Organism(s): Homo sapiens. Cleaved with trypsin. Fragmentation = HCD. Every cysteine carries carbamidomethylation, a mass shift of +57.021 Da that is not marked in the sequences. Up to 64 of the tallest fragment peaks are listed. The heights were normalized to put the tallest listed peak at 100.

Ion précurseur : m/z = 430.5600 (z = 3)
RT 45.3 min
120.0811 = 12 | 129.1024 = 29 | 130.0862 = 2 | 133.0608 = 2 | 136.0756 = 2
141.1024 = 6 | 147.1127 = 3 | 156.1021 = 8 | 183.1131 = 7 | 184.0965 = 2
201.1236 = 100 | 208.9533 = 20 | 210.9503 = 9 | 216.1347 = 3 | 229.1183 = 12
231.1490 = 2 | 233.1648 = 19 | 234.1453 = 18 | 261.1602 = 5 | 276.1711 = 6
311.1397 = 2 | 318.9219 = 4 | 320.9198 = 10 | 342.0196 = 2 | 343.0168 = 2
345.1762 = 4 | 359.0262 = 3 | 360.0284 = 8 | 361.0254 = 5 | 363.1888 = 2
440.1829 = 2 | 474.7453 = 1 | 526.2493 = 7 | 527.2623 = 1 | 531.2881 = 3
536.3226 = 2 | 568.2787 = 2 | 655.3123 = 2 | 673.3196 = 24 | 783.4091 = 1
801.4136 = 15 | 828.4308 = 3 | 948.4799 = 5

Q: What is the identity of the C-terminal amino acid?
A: Lysine, K.

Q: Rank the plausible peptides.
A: DIIFKFYESK (very likely, 90%)

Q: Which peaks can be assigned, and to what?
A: y1 +K (147.1127), y2 +S (234.1453), y3 +E (363.1888), y4 +Y (526.2493), y5 +F (673.3196), y6 +K (801.4136), y7 +F (948.4799), y7^2 (474.7453), y8^2 +I (531.2881), b2 +DI (229.1183), y1-H2O (129.1024), y1-NH3 (130.0862), y2-H2O (216.1347), y3-H2O (345.1762), y5-H2O (655.3123), y6-H2O (783.4091), a2 (201.1236), int IF-CO (233.1648), int IF (261.1602), int FK (276.1711), int FY (311.1397), int FYE (440.1829), int IFKF (536.3226), int KFYE (568.2787), immonium F (120.0811), immonium Y (136.0756)

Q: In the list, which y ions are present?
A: y1, y2, y3, y4, y5, y6, y7 and y8.